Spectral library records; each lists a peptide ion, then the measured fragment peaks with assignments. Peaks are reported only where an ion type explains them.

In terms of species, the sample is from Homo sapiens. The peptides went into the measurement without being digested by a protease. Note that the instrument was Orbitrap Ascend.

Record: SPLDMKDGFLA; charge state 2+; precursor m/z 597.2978
BEGIN PEAKS
120.081 / 24 F immonium
157.097 / 47 a2
185.092 / 23 b2
203.139 / 31 y2
280.166 / 7 b3-H2O
298.177 / 18 b3
326.171 / 7 int. PLD
413.203 / 26 b4
448.218 / 7 int. KDGF
544.243 / 14 b5
650.352 / 8 y6
781.389 / 30 y7
896.418 / 76 y8
963.461 / 39 a9
973.454 / 9 b9-H2O
991.457 / 100 b9
1009.507 / 49 y9
1106.557 / 61 y10
1193.588 / 54 precursor
END PEAKS
Probability: 0.99